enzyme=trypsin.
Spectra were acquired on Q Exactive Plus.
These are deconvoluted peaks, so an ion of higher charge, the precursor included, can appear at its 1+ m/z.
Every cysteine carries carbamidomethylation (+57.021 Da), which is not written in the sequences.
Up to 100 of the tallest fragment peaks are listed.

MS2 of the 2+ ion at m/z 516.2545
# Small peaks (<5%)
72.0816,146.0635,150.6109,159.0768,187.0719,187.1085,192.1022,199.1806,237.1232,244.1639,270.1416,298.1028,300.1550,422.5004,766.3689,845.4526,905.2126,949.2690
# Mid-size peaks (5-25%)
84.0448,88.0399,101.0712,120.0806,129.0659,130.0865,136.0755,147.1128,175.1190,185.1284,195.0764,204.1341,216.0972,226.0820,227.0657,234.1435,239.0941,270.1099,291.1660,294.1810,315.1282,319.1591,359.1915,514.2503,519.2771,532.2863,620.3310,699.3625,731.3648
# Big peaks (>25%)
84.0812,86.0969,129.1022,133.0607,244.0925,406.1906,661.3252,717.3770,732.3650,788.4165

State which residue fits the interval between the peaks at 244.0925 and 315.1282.
A gap of 71.0357 fits alanine (A), residue mass 71.0371.

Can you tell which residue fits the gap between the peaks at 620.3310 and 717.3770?
That is a gap of 97.0460, so it matches proline (P) (residue mass 97.0528).

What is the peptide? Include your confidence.
DQAPTISN(deam)GK
Assignment confidence: very strong

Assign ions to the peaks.
  147.1128 y1
  204.1341 y2
  319.1591 y3
  406.1906 y4
  519.2771 y5
  620.3310 y6
  717.3770 y7
  359.1915 y7^2+
  788.4165 y8
  244.0925 b2
  315.1282 b3
  129.1022 y1-H2O
  130.0865 y1-NH3
  187.1085 y2-NH3
  699.3625 y7-H2O
  226.0820 b2-H2O
  227.0657 b2-NH3
  298.1028 b3-NH3
  88.0399 a1
  216.0972 a2
  514.2503 PTISN(deam) internal
  84.0448 imm. Q-NH3
  84.0812 imm. K-NH3
  86.0969 imm. L/I
  101.0712 imm. Q